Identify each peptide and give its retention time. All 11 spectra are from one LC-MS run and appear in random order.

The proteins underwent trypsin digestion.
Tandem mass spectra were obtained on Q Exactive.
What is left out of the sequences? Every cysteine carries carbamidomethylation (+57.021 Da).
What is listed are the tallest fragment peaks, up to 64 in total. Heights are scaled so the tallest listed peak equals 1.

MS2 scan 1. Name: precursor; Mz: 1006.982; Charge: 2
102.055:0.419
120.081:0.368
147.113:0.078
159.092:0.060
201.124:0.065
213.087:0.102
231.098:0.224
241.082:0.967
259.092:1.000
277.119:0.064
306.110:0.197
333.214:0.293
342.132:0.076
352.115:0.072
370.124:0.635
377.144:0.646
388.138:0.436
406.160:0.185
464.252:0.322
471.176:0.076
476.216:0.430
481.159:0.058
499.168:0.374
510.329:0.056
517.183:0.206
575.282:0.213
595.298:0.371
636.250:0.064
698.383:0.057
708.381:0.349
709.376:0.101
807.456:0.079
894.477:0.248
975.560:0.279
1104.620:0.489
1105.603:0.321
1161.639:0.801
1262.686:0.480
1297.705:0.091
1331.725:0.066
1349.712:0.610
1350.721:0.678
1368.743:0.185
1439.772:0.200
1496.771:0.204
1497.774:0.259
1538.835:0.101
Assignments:
102.06  a1
120.08  F immonium
147.11  y1
201.12  int LS
231.10  a2
241.08  b2-18
259.09  b2
277.12  int EF
333.21  y3
370.12  b3-18
388.14  b3
406.16  int EEF
464.25  y4
499.17  b4-18
510.33  int PLSVL
517.18  b4
595.30  y5
708.38  y6
807.46  y7
894.48  y8
1104.62  y10
1161.64  y11
1262.69  y12
1331.73  y13-18
1349.71  y13
1350.72  y13 13C
1496.77  y14
1497.77  y14 13C
Candidate peptides:
- EEEEFSTGPLSVLMMSVK 99%
Recorded at 207.4 min

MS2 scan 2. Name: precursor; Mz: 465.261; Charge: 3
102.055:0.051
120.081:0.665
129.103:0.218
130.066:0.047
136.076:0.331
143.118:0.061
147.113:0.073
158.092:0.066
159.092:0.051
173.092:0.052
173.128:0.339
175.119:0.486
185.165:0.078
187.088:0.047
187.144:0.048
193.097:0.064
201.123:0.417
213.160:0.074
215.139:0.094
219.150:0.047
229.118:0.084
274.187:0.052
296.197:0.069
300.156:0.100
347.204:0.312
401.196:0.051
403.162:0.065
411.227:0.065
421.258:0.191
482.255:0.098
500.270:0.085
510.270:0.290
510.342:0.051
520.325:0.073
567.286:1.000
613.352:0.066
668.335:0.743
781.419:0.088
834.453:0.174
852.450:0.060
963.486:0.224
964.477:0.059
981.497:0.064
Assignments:
102.06  E immonium
136.08  Y immonium
158.09  y1-17
173.09  int TA
173.13  a2
175.12  y1
185.17  int LV-28
187.14  int LT-28
201.12  b2
213.16  int LV
215.14  int LT
229.12  int VE
296.20  b3-18
300.16  int VEA
347.20  y3
482.26  y9-18^2+
510.27  y4
567.29  y5
613.35  b6
668.34  y6
781.42  y7
834.45  y8-18
852.45  y8
963.49  y9-18
964.48  y9-17
981.50  y9
Candidate peptides:
- ISLVEALTGYTAR 99%
Recorded at 165.7 min

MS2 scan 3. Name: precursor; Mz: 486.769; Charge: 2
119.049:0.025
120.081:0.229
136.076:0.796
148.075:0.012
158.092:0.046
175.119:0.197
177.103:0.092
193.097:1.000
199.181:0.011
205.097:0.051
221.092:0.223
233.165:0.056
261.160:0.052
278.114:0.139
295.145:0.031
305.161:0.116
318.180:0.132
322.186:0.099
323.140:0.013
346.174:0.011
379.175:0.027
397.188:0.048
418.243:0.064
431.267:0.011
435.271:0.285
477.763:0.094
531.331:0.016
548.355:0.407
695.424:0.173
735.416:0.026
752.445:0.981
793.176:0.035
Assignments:
120.08  F immonium
136.08  Y immonium
158.09  y1-17
175.12  y1
177.10  int GF-28
193.10  a2
205.10  int GF
221.09  b2
233.17  int FI-28
261.16  int FI
278.11  b3
305.16  y2-17
318.18  int GFI
322.19  y2
418.24  y3-17
431.27  int GFIL
435.27  y3
477.76  parent-18^2+
531.33  y4-17
548.36  y4
695.42  y5
735.42  y6-17
752.45  y6
Candidate peptides:
- GYGFILFR 99%
Recorded at 152.6 min

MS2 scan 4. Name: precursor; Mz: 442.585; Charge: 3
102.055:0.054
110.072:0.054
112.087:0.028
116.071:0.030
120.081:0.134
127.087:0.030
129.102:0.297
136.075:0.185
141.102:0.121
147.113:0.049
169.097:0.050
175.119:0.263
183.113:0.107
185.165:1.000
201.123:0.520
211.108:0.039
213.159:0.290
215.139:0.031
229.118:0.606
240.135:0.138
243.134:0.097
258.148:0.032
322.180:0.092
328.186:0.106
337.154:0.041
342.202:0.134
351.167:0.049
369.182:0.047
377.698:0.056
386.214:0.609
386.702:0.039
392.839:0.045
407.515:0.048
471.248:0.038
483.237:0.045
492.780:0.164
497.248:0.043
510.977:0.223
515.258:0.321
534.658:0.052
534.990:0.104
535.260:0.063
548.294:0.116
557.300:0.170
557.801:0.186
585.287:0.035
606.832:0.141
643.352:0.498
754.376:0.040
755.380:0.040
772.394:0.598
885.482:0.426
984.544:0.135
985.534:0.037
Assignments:
102.06  E immonium
112.09  R-17 immonium
175.12  y1
185.17  a2
201.12  int VE-28
211.11  int VE-18
213.16  b2
215.14  int IE-28
229.12  int VE
243.13  int IE
322.18  y5^2+
328.19  int VEV
342.20  b3
377.70  y6-18^2+
386.21  y3
386.70  y6^2+
471.25  int EVIE
492.78  y8^2+
497.25  y4-18
515.26  y4
548.29  y9-18^2+
557.30  y9^2+
557.80  y9^2+ 13C
606.83  y10^2+
643.35  y5
754.38  y6-18
772.39  y6
885.48  y7
984.54  y8
Candidate peptides:
- LVEVIEKEPNR 99%
Recorded at 53.1 min

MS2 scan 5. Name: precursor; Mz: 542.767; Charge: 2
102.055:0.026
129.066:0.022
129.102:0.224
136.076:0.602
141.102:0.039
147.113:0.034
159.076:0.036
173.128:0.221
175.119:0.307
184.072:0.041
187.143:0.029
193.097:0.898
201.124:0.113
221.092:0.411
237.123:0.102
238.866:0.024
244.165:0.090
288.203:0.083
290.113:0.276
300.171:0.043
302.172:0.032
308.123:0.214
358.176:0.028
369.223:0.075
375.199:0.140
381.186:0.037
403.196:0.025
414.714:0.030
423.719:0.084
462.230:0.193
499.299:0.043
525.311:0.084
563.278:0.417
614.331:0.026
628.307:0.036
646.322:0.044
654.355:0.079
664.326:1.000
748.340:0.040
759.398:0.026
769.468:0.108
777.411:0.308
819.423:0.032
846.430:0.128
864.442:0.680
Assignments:
102.06  E immonium
136.08  Y immonium
159.08  int SA
173.13  int SL-28
175.12  y1
193.10  a2
201.12  int SL
221.09  b2
290.11  b3-18
302.17  int SLT
308.12  b3
358.18  y3-17
375.20  y3
403.20  b4-18
423.72  y8-18^2+
462.23  y4
563.28  y5
646.32  y6-18
664.33  y6
759.40  y7-18
777.41  y7
846.43  y8-18
864.44  y8
Candidate peptides:
- GYSLTTSAER 99%
Recorded at 49.2 min

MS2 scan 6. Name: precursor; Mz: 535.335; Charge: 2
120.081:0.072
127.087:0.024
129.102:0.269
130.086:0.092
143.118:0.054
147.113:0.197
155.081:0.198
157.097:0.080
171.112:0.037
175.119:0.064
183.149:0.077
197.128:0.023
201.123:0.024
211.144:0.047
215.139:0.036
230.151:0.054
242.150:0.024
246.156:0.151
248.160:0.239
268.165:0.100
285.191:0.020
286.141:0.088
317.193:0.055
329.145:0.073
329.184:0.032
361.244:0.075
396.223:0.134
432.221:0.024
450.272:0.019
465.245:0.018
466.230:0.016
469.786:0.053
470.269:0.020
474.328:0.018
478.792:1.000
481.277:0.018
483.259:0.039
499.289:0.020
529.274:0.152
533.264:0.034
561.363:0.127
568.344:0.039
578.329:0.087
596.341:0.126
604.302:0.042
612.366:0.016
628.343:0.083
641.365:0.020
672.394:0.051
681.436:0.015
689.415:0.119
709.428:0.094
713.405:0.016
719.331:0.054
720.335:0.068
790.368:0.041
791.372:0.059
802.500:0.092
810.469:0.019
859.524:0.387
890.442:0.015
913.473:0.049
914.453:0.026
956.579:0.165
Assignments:
127.09  int PG-28
129.10  y1-18
130.09  y1-17
143.12  int GL-28
147.11  y1
155.08  int PG
171.11  int GL
183.15  a2
197.13  int IT-18
201.12  int SL
211.14  b2
215.14  int IT
230.15  y2-18
242.15  int LQ
248.16  y2
268.17  b3
329.18  int LQS
361.24  y3
396.22  int PGLQ
469.79  y9-18^2+
474.33  y4
478.79  y9^2+
483.26  int PGLQS
561.36  y5
568.34  a6
578.33  b6-18
596.34  b6
672.39  y6-17
689.42  y6
709.43  b7
802.50  y7
859.52  y8
956.58  y9
Candidate peptides:
- IPGLQSLITK 99%
Recorded at 122.4 min

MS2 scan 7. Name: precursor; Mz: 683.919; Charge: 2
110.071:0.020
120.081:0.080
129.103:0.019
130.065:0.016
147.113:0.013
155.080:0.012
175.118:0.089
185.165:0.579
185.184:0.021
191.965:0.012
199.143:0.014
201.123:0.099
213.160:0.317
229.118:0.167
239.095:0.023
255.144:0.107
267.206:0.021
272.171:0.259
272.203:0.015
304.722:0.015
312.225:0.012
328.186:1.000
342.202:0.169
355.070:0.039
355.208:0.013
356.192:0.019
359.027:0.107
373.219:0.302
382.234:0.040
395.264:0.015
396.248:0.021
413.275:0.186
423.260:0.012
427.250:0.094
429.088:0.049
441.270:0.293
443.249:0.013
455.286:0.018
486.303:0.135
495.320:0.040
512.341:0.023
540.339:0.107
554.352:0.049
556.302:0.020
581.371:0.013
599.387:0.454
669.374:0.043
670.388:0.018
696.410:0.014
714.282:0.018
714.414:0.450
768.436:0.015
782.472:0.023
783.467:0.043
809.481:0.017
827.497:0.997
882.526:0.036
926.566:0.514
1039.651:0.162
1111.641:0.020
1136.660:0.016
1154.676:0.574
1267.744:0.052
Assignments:
175.12  y1
185.17  a2
201.12  int LD-28
213.16  b2
229.12  int LD
255.14  y2-17
272.17  y2
328.19  b3
342.20  int LDL
355.21  y3-18
356.19  y3-17
373.22  y3
413.28  a4
423.26  b4-18
441.27  b4
443.25  int DLLT
455.29  int LDLL
486.30  y4
512.34  a5
540.34  b5
581.37  y5-18
599.39  y5
714.41  y6
809.48  y7-18
827.50  y7
926.57  y8
1039.65  y9
1136.66  y10-18
1154.68  y10
Candidate peptides:
- VLDLVLDLLTPR 99%
Recorded at 218.0 min

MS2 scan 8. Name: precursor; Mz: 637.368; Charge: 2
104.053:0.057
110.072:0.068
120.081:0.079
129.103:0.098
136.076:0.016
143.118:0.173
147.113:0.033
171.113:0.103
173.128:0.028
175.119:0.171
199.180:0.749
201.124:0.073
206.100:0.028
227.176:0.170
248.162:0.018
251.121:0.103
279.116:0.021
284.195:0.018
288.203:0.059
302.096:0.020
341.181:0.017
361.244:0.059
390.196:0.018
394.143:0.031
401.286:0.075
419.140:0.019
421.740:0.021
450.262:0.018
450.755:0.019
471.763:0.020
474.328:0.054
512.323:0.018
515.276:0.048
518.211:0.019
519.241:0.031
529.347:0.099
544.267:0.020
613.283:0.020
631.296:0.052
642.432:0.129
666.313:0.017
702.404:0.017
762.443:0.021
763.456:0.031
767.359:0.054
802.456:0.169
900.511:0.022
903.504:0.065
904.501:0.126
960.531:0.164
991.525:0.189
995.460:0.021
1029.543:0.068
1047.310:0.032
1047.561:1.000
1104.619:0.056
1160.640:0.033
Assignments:
173.13  int IS-28
175.12  y1
199.18  a2
201.12  int IS
227.18  b2
288.20  y2
401.29  y3
471.76  y8-18^2+
512.32  y4-17
515.28  y9-18^2+
529.35  y4
642.43  y5
802.46  y6
903.50  y7
960.53  y8
1029.54  y9-18
1047.56  y9
1160.64  y10
Candidate peptides:
- LISGTCLQLLR 99%
Recorded at 124.5 min

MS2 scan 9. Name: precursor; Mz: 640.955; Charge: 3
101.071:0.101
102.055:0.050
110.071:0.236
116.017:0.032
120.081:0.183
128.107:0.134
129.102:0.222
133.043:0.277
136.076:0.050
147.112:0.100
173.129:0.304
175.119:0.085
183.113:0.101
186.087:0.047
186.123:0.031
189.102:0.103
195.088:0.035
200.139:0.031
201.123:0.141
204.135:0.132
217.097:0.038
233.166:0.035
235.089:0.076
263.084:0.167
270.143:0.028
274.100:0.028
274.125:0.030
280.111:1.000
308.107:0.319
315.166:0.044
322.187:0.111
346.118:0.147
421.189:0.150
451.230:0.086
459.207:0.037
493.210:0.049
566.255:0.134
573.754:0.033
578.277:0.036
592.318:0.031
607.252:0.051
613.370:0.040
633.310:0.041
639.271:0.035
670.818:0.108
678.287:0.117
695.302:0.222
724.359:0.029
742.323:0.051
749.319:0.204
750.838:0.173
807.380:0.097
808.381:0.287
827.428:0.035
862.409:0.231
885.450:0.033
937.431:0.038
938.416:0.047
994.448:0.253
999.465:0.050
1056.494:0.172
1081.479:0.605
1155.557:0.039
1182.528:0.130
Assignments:
101.07  Q immonium
102.06  E immonium
110.07  H immonium
120.08  F immonium
129.10  y1-18
133.04  a1
147.11  y1
186.09  int GQ
186.12  y2-18
195.09  int GH
204.14  y2
280.11  a2
308.11  b2
315.17  y3-18
346.12  int CGQ
421.19  b3
493.21  y4
578.28  y11^2+
607.25  y5
633.31  y12-18^2+
670.82  y13^2+
678.29  y6
742.32  y14-17^2+
749.32  y7
750.84  y14^2+
807.38  y15^2+
862.41  y8
999.47  y9
1056.49  y10
1155.56  y11
Candidate peptides:
- CFLCGQVGHLAANCEGK 99%
Looks chimeric with: VTSGELEDEFR (2+), giving y1 175.12, b2 201.12, y2 322.19, y3 451.23, y4 566.26, y5 695.30, y6 808.38, y7 937.43, y8 994.45, y9 1081.48, y10 1182.53
Recorded at 92.0 min

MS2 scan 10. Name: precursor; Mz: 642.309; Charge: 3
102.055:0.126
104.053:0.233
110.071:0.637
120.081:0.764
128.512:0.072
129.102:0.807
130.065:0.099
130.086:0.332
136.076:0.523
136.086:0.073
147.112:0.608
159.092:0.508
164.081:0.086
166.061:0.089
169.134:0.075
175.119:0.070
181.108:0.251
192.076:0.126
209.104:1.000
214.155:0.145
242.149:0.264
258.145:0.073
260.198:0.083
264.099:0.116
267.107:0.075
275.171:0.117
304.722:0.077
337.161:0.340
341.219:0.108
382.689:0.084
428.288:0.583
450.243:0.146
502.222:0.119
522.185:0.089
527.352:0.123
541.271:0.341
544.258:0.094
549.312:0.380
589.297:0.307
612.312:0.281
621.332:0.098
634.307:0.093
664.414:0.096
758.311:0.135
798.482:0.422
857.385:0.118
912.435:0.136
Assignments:
102.06  E immonium
104.05  M immonium
110.07  H immonium
120.08  F immonium
129.10  y1-18
130.09  y1-17
147.11  y1
159.09  W immonium
181.11  a2
209.10  b2
214.16  int QL-28
242.15  int QL
258.15  y2-17
267.11  int HE
275.17  y2
337.16  b3
341.22  int QLV
450.24  b4
541.27  y4
549.31  b5
612.31  y5
912.44  y7
Candidate peptides:
- AHQLVMEGFNWAHEQK 99%
Recorded at 105.8 min

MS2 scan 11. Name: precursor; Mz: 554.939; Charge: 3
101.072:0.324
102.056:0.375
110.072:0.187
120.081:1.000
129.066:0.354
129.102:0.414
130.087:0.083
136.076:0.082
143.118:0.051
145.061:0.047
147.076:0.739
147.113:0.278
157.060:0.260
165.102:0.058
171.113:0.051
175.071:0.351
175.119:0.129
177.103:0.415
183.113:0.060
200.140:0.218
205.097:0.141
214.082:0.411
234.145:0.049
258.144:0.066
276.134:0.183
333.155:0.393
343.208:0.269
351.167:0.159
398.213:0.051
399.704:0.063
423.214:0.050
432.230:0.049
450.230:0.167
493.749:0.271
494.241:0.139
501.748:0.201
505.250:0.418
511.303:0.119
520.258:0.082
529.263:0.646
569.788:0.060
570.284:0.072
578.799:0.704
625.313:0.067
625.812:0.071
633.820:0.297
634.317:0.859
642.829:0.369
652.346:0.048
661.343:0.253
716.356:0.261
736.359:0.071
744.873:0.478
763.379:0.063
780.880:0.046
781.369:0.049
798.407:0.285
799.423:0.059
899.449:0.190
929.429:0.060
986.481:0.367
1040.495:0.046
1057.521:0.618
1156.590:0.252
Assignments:
101.07  Q immonium
110.07  H immonium
120.08  F immonium
129.10  y1-18
130.09  y1-17
143.12  int VA-28
145.06  int SG
147.08  a2
147.11  y1
157.06  b2-18
171.11  int VA
175.07  b2
177.10  int GF-28
205.10  int GF
214.08  b3-18
258.14  int VAS
276.13  int FQ
333.16  int GFQ
399.70  y6^2+
450.23  y7^2+
493.75  y8^2+
505.25  y4
520.26  y9-18^2+
529.26  y9^2+
569.79  y10-18^2+
570.28  y10-17^2+
578.80  y10^2+
633.82  y11-18^2+
634.32  y11-17^2+
642.83  y11^2+
661.34  y5
716.36  y12^2+
736.36  y13-17^2+
744.87  y13^2+
781.37  y6-17
798.41  y6
899.45  y7
986.48  y8
1040.50  y9-17
1057.52  y9
1156.59  y10
Candidate peptides:
- SSGFQVASTHRPCTK 99%
Recorded at 38.3 min